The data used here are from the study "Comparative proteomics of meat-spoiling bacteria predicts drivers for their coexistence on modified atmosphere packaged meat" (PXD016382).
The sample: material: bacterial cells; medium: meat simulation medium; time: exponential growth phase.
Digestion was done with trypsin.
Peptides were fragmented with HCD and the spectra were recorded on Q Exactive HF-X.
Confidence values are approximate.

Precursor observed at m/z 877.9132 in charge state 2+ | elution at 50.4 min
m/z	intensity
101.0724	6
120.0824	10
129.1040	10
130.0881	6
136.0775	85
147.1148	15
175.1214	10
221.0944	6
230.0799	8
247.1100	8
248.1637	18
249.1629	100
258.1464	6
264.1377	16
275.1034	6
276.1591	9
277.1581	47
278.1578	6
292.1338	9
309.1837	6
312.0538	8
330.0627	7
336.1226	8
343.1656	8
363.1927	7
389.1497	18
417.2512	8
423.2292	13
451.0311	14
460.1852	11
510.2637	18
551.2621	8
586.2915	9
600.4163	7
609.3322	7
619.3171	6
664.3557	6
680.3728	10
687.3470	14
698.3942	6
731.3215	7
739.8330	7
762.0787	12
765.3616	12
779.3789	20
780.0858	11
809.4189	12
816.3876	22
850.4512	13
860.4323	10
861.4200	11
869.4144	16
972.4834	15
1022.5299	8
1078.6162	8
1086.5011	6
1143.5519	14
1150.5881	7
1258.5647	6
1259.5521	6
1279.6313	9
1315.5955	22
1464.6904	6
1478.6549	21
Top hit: YIYGN[Deamidated]GNGVETYFEK (prob. 95%)
Mods: deamidation on N5
Calculated monoisotopic mass: 1753.7835 Da
Cleavages seen: 11 of 14
Order not shown by the fragments: Y1-I2, G6-N7, G8-V9
Peaks accounted for: 147.1148 -> y1 | 276.1591 -> y2 | 423.2292 -> y3 | 586.2915 -> y4 | 687.3470 -> y5 | 816.3876 -> y6 | 972.4834 -> y8 | 1143.5519 -> y10 | 1258.5647 -> y11 | 1315.5955 -> y12 | 1478.6549 -> y13 | 739.8330 -> y13++ | 277.1581 -> b2 | 129.1040 -> y1-H2O | 130.0881 -> y1-NH3 | 258.1464 -> y2-H2O | 731.3215 -> y13-NH3++ | 249.1629 -> a2 | 221.0944 -> int. YG | 230.0799 -> int. GN[Deamidated]G | 336.1226 -> int. YGN[Deamidated] | 120.0824 -> imm(F) | 136.0775 -> imm(Y)